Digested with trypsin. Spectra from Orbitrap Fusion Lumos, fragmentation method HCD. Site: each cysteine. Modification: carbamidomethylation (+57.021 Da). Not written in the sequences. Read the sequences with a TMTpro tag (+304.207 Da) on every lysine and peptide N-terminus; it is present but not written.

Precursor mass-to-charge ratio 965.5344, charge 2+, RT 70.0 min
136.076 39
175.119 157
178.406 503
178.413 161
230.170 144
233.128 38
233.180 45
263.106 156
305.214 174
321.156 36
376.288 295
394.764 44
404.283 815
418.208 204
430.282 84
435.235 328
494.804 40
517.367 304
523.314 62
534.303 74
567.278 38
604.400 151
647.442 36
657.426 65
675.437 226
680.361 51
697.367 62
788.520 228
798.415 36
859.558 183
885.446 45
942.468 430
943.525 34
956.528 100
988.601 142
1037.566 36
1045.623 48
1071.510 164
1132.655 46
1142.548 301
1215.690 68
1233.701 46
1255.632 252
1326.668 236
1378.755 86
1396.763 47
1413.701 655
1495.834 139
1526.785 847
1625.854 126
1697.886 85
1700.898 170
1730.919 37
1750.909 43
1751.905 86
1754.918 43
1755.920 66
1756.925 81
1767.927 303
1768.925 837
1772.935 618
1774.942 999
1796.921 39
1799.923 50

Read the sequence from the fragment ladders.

With m/z 965.5344 and charge 2+, the precursor has a neutral mass of 1929.054 Da.

From the C-terminus, the y series, with water plus one proton (19.018) as its origin:
y1 175.119: +156.101 = R
y3 435.235: +260.116 = a mass that would fit L/I + M(+15.99), or P + Y
y4 534.303: +99.068 = V
y5 697.367: +163.064 = Y
y6 798.415: +101.048 = T
y7 885.446: +87.031 = S
y8 942.468: +57.022 = G
y9 1071.510: +129.042 = E
y10 1142.548: +71.038 = A
y11 1255.632: +113.084 = L/I
y12 1326.668: +71.036 = A
y13 1413.701: +87.033 = S
y14 1526.785: +113.084 = L/I
From the last y ion to the intact peptide (MH+): 403.28 = V with the terminal +304.21

b ladder (N-terminus first), start = proton (1.007):
b1 404.283: +403.276 = V with the terminal +304.21
b2 517.367: +113.084 = L/I
b3 604.400: +87.033 = S
b4 675.437: +71.037 = A
b5 788.520: +113.083 = L/I
b6 859.558: +71.038 = A
b7 988.601: +129.043 = E
b8 1045.623: +57.022 = G
b9 1132.655: +87.032 = S
b10 1233.701: +101.046 = T
b11 1396.763: +163.062 = Y
b12 1495.834: +99.071 = V
What is left from the last b ion to MH+ less water: 416.22 = a gap, left open

Reading, N- to C-terminus: VLSALAEGSTYV{260.116}R (unresolved stretches are given as masses). Any L could be I.

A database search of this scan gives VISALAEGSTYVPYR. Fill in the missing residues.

260.116: PY, 260.116 by calculation
Calculated mass 1929.053 Da; observed 1929.054 Da.

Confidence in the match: confident
Matched peaks: Imm-Y (136.076) | y1 (175.119) | whole tag (305.214) | y2-NH3 (321.156) | a1 (376.288) | b1 (404.283) | y3-NH3 (418.208) | y3 (435.235) | b2 (517.367) | y4 (534.303) | b3 (604.400) | a4 (647.442) | b4-H2O (657.426) | b4 (675.437) | y5 (697.367) | b5 (788.520) | y6 (798.415) | b6 (859.558) | y7 (885.446) | y8 (942.468) | p-H2O^2 (956.528) | b7 (988.601) | b8 (1045.623) | y9 (1071.510) | b9 (1132.655) | y10 (1142.548) | b10-H2O (1215.690) | b10 (1233.701) | y11 (1255.632) | y12 (1326.668) | b11-H2O (1378.755) | b11 (1396.763) | y13 (1413.701) | b12 (1495.834) | y14 (1526.785)